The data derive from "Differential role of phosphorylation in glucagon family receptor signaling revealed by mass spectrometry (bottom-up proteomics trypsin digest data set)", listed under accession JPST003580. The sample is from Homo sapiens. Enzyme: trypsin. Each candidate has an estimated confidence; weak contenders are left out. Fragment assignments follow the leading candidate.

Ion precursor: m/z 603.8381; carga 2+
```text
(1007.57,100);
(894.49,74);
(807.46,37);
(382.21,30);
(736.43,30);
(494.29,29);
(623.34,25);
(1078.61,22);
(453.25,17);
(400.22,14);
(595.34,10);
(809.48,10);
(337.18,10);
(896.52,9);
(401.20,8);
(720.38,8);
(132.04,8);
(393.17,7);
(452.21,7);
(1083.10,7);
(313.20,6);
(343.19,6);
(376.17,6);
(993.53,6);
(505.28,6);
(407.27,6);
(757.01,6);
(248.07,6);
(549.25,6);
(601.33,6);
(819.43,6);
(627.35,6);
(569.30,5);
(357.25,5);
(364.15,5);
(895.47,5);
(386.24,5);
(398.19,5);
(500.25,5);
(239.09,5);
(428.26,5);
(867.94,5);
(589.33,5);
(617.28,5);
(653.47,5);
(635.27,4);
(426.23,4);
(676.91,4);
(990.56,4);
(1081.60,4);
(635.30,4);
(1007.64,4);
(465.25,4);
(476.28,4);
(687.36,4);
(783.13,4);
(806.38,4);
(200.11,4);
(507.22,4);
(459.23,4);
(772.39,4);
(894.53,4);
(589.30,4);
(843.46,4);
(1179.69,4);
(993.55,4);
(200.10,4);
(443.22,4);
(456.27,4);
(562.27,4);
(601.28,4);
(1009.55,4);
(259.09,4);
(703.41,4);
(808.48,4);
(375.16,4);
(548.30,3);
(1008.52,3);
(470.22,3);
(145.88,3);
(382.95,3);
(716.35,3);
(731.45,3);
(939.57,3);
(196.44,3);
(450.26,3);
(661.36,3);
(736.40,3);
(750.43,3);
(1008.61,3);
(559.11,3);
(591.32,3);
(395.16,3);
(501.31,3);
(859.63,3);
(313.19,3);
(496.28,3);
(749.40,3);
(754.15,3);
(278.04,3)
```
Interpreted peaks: 407.27 y3+ +FLK | 494.29 y4+ +S | 623.34 y5+ +E | 736.43 y6+ +L | 807.46 y7+ +A | 894.49 y8+ +S | 1007.57 y9+ +L | 1078.61 y10+ +A | 200.11 b2+ +(cam)-AA | 313.19 b3+ +L | 400.22 b4+ +S | 476.28 y4-H2O+ | 990.56 y9-NH3+ | 382.21 b4-H2O+ | 453.25 b5-H2O+ | 595.34 p-NH3++
Candidate: (cam)-AALSALESFLK 90%
Modified residues: carbamidomethylation on the N-terminus; Chemical formula: C55H91N13O17; Calculated mass: 1205.6656 Da; Mass error: -3.3 ppm; Explained intensity: 51%; Bonds covered: 8 of 10; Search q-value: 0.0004; Protein: DNA-dependent protein kinase catalytic subunit (PRKDC, P78527); Neutral mass: 1205.662 Da; Order not fixed by the main ion series: F9-K11